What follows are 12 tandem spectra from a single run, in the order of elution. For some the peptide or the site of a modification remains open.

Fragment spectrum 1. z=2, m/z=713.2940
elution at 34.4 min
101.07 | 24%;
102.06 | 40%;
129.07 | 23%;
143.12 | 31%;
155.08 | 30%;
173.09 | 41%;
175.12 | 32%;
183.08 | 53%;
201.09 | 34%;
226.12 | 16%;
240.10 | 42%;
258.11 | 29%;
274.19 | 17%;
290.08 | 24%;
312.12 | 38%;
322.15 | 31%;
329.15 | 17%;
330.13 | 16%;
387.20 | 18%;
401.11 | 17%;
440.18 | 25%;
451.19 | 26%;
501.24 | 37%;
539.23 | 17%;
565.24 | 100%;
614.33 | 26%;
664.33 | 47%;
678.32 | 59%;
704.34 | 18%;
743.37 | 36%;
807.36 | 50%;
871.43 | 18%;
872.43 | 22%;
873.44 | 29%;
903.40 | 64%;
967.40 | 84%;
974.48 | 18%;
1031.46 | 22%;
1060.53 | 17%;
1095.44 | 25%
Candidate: EAEQC[Carbamidomethyl]EINEM[Oxidation]R via the M+1 peak
Confidence in the match: very strong
From protein: Non-SMC condensin I complex subunit G (NCAPG, A0A1D5PE93); Location: 540-550; Taxon: Gallus gallus
Assigned peaks: y1+ (175.12), y2+ (322.15), y3+ (451.19), y4+ (565.24), y5+ (678.32), y6+ (807.36), y7+ (967.40), b2+ (201.09), b3+ (330.13), y3-CH4SO+ (387.20), y4-CH4SO+ (501.24), y5-CH4SO+ (614.33), y6-CH4SO+ (743.37), y7-CH4SO+ (903.40), y8-CH4SO+ (1031.46), y8-H2O++ (539.23), b2-H2O+ (183.08), b3-H2O+ (312.12), b4-H2O+ (440.18), a1+ (102.06), a2+ (173.09), int(EQ-H2O) (240.10), int(EQ) (258.11), int(C[Carbamidomethyl]E) (290.08), int(AEQ) (329.15), immonium Q (101.07)

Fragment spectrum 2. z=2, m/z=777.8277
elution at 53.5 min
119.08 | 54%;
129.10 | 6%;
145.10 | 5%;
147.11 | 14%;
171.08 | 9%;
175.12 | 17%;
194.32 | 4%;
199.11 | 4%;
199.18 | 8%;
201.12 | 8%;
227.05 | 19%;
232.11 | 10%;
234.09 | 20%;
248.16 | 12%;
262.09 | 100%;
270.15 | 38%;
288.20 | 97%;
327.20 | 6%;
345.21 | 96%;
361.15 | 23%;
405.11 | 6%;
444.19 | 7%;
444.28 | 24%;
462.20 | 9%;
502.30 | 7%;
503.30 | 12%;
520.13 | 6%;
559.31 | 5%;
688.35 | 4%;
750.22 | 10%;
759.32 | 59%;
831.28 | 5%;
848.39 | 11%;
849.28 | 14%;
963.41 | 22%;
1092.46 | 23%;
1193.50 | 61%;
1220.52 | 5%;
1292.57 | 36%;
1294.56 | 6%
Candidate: TC[Carbamidomethyl]VTEDC[Carbamidomethyl]EDVPTK via the M+1 peak
Confidence in the match: very strong
From protein: Biorientation of chromosomes in cell division 1 like 1 (BOD1L1, A0A8V0Y0I4); Location: 1393-1405; Taxon: Gallus gallus
Assigned peaks: y1+ (147.11), y2+ (248.16), y3+ (345.21), y4+ (444.28), y5+ (559.31), y6+ (688.35), y7+ (848.39), y8+ (963.41), y9+ (1092.46), y10+ (1193.50), y11+ (1292.57), b2+ (262.09), b3+ (361.15), b4+ (462.20), y1-H2O+ (129.10), y3-H2O+ (327.20), b4-H2O+ (444.19), a2+ (234.09), int(PT) (199.11), int(VT) (201.12), int(EDC[Carbamidomethyl]) (405.11), int(DC[Carbamidomethyl]ED) (520.13)

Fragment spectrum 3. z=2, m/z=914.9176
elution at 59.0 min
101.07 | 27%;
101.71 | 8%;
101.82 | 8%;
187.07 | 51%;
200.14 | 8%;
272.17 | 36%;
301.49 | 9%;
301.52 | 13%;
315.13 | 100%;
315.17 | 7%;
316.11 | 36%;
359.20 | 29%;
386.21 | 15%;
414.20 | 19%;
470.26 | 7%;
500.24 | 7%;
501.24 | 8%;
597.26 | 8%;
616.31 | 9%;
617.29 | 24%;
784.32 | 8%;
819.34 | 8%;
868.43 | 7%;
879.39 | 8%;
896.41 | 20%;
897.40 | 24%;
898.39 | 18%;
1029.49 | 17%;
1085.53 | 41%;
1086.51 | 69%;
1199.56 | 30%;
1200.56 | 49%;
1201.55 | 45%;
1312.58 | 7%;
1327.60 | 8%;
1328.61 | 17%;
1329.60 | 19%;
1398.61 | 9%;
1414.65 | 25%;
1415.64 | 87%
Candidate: GEQVSQN[Deamidated]GLPSDQESPR
Confidence in the match: weak
Other contenders: GEQVSQNGLPSDQ[Deamidated]ESPR - weak
The fragments leave the site open.
From protein: Spectrin beta chain (SPTBN1, A0A1D5PJY1); Location: 2123-2139; Taxon: Gallus gallus
Assigned peaks (first sequence): y2+ (272.17), y3+ (359.20), y5+ (616.31), y10+ (1085.53), y12+ (1328.61), y13+ (1415.64), b2+ (187.07), b3+ (315.13), b4+ (414.20), b5+ (501.24), y8-NH3+ (898.39), y13-NH3+ (1398.61), b9-H2O+ (896.41), b9-NH3+ (897.40), a4+ (386.21), int(QVS) (315.17), immonium Q (101.07), y12+ isotope (1329.60)

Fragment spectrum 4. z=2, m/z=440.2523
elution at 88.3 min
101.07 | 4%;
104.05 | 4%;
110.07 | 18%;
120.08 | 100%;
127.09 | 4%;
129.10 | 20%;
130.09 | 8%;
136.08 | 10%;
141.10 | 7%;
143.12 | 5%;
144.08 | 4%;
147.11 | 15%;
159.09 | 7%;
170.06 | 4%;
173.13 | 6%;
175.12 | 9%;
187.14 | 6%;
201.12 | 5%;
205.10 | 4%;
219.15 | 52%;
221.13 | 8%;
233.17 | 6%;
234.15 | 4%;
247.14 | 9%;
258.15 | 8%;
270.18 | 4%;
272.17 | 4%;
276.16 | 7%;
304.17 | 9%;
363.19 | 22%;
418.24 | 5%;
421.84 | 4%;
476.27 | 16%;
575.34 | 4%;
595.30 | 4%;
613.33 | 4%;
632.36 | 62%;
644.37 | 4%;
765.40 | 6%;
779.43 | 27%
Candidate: VFGVLSEK via the M+1 peak
Confidence in the match: very strong
From protein: Timeless circadian regulator (TIMELESS, A0A8V1A1A3); Location: 125-132; Taxon: Gallus gallus
Assigned peaks: y1+ (147.11), y2+ (276.16), y3+ (363.19), y4+ (476.27), y5+ (575.34), y6+ (632.36), y7+ (779.43), b2+ (247.14), b3+ (304.17), y1-H2O+ (129.10), y1-NH3+ (130.09), y2-H2O+ (258.15), a2+ (219.15), int(LS-CO) (173.13), int(LS) (201.12), int(FG) (205.10), int(GVL) (270.18), immonium F (120.08)

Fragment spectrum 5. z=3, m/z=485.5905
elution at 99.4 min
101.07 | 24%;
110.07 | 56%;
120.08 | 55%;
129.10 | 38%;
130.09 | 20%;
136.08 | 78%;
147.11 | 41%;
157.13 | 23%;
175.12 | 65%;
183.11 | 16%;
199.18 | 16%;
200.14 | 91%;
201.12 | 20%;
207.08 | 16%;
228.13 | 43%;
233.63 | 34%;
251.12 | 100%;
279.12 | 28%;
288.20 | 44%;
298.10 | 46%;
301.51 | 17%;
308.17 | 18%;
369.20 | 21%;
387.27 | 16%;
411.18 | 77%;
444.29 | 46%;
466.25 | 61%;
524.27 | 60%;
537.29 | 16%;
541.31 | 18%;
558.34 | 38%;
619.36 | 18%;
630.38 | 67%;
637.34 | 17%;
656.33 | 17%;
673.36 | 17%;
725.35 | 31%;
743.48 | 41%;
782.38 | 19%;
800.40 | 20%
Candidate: C[Carbamidomethyl]HLLLGSDNGVIR via the M+1 peak
Confidence in the match: very strong
From protein: WD repeat-containing protein 81 (WDR81, A0A8V1ANI3); Location: 1931-1943; Taxon: Gallus gallus
Assigned peaks: y1+ (175.12), y2+ (288.20), y3+ (387.27), y4+ (444.29), y5+ (558.34), y6+ (673.36), b2+ (298.10), b3+ (411.18), b4+ (524.27), b5+ (637.34), y5-NH3+ (541.31), y6-NH3+ (656.33), y8-NH3+ (800.40), immonium H (110.07)

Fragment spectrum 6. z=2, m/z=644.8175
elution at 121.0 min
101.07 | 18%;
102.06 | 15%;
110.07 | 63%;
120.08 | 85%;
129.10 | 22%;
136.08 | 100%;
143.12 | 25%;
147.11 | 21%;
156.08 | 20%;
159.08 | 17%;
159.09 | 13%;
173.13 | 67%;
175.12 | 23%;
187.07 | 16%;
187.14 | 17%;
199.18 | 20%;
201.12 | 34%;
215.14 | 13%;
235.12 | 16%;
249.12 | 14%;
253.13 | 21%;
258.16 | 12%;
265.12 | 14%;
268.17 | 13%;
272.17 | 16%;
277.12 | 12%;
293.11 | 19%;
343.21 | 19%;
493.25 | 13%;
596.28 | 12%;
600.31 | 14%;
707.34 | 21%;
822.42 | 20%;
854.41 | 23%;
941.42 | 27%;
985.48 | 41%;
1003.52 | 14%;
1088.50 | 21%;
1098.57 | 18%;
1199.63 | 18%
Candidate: SLFSFSEAASSR
Confidence in the match: moderate
Assigned peaks: y1+ (175.12), y7+ (707.34), y8+ (854.41), y9+ (941.42), y10+ (1088.50), b2+ (201.12), a2+ (173.13), immonium E (102.06), immonium F (120.08)

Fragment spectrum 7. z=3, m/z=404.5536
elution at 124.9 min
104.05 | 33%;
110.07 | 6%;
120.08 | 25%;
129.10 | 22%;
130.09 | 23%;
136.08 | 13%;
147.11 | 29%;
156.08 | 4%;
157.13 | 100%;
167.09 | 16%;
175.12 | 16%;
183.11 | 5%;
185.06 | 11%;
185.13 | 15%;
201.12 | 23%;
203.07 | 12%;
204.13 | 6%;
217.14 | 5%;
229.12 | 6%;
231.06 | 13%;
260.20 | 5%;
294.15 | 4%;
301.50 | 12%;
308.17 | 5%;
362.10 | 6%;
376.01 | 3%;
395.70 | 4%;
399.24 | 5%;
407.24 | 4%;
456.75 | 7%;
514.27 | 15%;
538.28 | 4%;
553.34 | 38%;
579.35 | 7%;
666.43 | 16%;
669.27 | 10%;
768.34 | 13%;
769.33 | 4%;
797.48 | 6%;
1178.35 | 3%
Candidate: ALDDMIH[Carbamidomethyl]VLK
Confidence in the match: moderate
Assigned peaks: y1+ (147.11), y2+ (260.20), y4+ (553.34), y5+ (666.43), y6+ (797.48), y6++ (399.24), y7++ (456.75), y8++ (514.27), b2+ (185.13), y1-H2O+ (129.10), y1-NH3+ (130.09), a2+ (157.13), int(LD-CO) (201.12), int(DD-CO) (203.07), int(LD) (229.12), int(DD) (231.06), int(IH[Carbamidomethyl]) (308.17), int(DDM) (362.10), int(IH[Carbamidomethyl]V) (407.24), immonium M (104.05), immonium H (110.07)

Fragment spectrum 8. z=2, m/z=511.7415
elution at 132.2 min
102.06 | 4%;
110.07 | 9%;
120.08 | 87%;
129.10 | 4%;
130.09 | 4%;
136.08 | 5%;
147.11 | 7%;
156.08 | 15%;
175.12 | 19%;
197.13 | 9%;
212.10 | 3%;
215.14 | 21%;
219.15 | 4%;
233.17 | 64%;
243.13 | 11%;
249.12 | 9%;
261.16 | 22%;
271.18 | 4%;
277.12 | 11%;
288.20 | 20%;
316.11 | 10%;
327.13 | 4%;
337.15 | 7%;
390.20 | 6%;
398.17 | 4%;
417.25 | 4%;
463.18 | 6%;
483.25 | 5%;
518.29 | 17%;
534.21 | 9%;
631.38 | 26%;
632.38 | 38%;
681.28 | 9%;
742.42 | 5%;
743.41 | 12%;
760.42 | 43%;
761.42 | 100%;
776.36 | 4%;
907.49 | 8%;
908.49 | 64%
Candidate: ELVFAFC[Carbamidomethyl]H
Confidence in the match: strong
From protein: UTP20 small subunit processome component (UTP20, A0A8V0YC22); Location: 2547-2554; Taxon: Gallus gallus; Cleavage: one end was not made by the enzyme
Assigned peaks: y1+ (156.08), y2+ (316.11), y3+ (463.18), y4+ (534.21), y5+ (681.28), b2+ (243.13), a1+ (102.06), a2+ (215.14), immonium H (110.07), immonium F (120.08)

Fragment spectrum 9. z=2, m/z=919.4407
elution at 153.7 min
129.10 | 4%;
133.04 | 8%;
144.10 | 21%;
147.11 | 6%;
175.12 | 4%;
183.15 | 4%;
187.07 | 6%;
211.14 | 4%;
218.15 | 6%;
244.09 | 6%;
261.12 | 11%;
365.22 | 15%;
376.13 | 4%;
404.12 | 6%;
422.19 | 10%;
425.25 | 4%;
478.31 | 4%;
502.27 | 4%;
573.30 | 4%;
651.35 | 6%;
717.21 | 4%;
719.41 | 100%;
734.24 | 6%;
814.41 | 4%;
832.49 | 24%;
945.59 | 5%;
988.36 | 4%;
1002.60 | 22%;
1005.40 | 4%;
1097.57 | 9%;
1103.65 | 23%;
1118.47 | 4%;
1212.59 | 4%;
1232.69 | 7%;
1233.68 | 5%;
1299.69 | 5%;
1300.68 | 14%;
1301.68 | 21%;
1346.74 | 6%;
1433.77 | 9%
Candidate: DAGC[Carbamidomethyl]SNETGLLPGSIFAK via the M+1 peak
Confidence in the match: very strong
From protein: CWC25 spliceosome associated protein homolog (CWC25, E1BYR4); Location: 104-121; Taxon: Gallus gallus
Assigned peaks: y1+ (147.11), y2+ (218.15), y3+ (365.22), y4+ (478.31), y7+ (719.41), y8+ (832.49), y10+ (1002.60), y11+ (1103.65), y12+ (1232.69), y13+ (1346.74), y14+ (1433.77), b2+ (187.07), b3+ (244.09), b4+ (404.12), b7+ (734.24), b10+ (1005.40), y1-H2O+ (129.10), b7-NH3+ (717.21), b10-NH3+ (988.36), a4+ (376.13), int(LP-CO) (183.15), int(LP) (211.14), int(PGSIF) (502.27), int(PGSIFA) (573.30), immonium C(cam) (133.04)

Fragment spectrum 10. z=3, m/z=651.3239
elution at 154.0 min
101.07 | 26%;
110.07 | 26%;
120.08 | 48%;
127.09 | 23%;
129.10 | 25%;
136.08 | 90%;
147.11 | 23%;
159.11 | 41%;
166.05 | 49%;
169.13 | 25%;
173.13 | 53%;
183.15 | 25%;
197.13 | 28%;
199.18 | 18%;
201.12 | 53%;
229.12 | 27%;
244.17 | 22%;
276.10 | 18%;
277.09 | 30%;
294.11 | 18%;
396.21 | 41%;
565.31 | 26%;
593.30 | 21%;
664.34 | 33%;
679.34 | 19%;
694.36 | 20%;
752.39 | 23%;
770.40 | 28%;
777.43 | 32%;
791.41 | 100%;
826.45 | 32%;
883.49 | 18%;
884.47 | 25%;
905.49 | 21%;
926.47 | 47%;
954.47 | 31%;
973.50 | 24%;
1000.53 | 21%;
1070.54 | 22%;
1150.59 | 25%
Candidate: AMEAAGSLAPVYPEVFSGR
Confidence in the match: strong
From protein: MMS19 nucleotide excision repair protein (MMS19, A0A8V0ZLK5); Location: 497-515; Taxon: Gallus gallus; Cleavage: one end was not made by the enzyme
Assigned peaks: y5+ (565.31), y6+ (694.36), y7+ (791.41), y7++ (396.21), y8+ (954.47), y10+ (1150.59), immonium F (120.08), immonium Y (136.08)

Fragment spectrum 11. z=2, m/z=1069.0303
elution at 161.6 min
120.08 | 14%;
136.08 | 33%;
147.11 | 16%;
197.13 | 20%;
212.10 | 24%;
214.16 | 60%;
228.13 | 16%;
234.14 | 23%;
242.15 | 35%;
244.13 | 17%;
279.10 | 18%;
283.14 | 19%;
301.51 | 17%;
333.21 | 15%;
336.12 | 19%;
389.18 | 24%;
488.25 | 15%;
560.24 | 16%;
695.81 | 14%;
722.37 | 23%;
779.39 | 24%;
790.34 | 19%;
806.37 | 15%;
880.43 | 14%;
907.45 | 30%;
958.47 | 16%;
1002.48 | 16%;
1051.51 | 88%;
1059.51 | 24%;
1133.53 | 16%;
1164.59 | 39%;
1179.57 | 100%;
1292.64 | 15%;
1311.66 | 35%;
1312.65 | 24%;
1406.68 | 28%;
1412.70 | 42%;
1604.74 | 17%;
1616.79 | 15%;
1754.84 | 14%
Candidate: QIYDGFTFIGNTGPYEVSK via the M+1 peak
Confidence in the match: strong
From protein: Translin-associated protein X (TSNAX, A0A8V0Y327); Location: 260-278; Taxon: Gallus gallus
Assigned peaks: y1+ (147.11), y2+ (234.14), y3+ (333.21), y6+ (722.37), y7+ (779.39), y8+ (880.43), y10+ (1051.51), y11+ (1164.59), y12+ (1311.66), y13+ (1412.70), y15+ (1616.79), b2+ (242.15), b5-NH3+ (560.24), a2+ (214.16), p-H2O++ (1059.51), int(YD) (279.10), int(YDG) (336.12), immonium F (120.08), immonium Y (136.08)

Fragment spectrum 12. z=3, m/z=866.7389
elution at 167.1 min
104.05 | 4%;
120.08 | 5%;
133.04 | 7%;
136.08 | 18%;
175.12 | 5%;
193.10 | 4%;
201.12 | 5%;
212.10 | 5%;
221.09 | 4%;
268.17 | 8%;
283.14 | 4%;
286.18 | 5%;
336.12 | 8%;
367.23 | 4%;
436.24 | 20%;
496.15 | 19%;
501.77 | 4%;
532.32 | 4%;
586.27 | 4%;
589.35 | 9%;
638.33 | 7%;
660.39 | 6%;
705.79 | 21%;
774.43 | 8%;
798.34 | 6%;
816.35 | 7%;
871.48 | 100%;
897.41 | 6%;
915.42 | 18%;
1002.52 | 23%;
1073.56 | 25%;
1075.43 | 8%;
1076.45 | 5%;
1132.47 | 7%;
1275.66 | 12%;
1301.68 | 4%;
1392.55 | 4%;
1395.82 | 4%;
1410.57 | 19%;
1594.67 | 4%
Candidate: EGVHYTEVC[Carbamidomethyl]GYDIAMPNAGPLFR via the M+2 peak
Confidence in the match: very strong
From protein: Tripeptidyl-peptidase 2 (TPP2, A0A1D5P774); Location: 662-684; Taxon: Gallus gallus
Assigned peaks: y1+ (175.12), y4+ (532.32), y5+ (589.35), y6+ (660.39), y7+ (774.43), y8+ (871.48), y8++ (436.24), y9+ (1002.52), y9++ (501.77), y10+ (1073.56), y12+ (1301.68), b4++ (212.10), b5+ (586.27), b7+ (816.35), b8+ (915.42), b10+ (1132.47), b12+ (1410.57), b12++ (705.79), b7-H2O+ (798.34), b8-H2O+ (897.41), b12-H2O+ (1392.55), int(GY-CO) (193.10), int(GY) (221.09), int(GPL) (268.17), int(PNA) (283.14), int(GYD) (336.12), int(C[Carbamidomethyl]GYD) (496.15), immonium M (104.05), immonium F (120.08), immonium C(cam) (133.04), immonium Y (136.08)

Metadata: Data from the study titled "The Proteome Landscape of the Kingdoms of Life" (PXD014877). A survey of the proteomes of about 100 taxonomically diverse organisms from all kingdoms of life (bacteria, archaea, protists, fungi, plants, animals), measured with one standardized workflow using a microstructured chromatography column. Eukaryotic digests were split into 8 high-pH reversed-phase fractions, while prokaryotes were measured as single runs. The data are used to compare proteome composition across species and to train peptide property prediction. For digestion, trypsin was used. The instrument was Q Exactive, and the fragmentation method was HCD.